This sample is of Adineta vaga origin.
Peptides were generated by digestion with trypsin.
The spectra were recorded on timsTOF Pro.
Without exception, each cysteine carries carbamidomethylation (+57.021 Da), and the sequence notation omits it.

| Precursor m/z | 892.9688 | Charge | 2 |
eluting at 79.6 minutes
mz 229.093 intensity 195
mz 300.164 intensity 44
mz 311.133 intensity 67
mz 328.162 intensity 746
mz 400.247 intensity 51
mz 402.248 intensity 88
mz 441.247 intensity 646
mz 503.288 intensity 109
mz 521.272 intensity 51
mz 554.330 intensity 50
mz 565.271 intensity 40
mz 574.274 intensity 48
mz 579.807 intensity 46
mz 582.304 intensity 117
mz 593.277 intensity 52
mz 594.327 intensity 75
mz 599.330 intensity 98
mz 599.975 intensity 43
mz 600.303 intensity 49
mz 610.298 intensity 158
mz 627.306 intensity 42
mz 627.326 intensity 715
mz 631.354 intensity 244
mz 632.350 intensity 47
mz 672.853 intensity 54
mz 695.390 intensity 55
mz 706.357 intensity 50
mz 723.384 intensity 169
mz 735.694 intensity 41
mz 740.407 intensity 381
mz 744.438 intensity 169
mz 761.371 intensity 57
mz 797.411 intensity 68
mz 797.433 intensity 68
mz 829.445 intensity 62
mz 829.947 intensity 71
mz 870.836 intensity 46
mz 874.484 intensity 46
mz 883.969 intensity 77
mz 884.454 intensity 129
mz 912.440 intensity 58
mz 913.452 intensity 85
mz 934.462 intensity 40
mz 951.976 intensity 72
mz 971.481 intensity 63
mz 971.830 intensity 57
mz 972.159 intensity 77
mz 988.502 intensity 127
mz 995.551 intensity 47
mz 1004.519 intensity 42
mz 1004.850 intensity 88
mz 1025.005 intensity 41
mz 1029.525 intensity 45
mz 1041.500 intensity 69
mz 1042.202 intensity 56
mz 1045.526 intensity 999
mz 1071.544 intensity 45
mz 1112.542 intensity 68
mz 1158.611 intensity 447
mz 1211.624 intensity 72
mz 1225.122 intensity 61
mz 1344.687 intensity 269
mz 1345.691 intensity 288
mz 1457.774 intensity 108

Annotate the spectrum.
m/z 402.248: y4
m/z 503.288: y5 +T
m/z 631.354: y6 +Q
m/z 744.438: y7 +I
m/z 988.502: y9 +DE
m/z 1045.526: y10 +G
m/z 1158.611: y11 +I
m/z 579.807: y11(2+)
m/z 1344.687: y12 +W
m/z 672.853: y12(2+)
m/z 1457.774: y13 +L
m/z 229.093: b2 +NN
m/z 328.162: b3 +V
m/z 441.247: b4 +L
m/z 627.326: b5 +W
m/z 740.407: b6 +I
m/z 797.433: b7 +G
m/z 912.440: b8 +D
m/z 1041.500: b9 +E
m/z 971.481: y9-NH3
m/z 311.133: b3-NH3
m/z 610.298: b5-NH3
m/z 723.384: b6-NH3
m/z 300.164: a3
m/z 599.330: a5
m/z 883.969: precursor-H2O(2+)
m/z 884.454: precursor-NH3(2+)
m/z 1345.691: y12+i

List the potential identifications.
NNVLWIGDEIQTGLGR, probability 0.99

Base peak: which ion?
m/z 1045.526 corresponds to y10, i.e. the last 10 residues (GDEIQTGLGR), charge 1+.

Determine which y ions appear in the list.
y4, y5, y6, y7, y9, y10, y11, y12 and y13.

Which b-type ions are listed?
b2, b3, b4, b5, b6, b7, b8 and b9.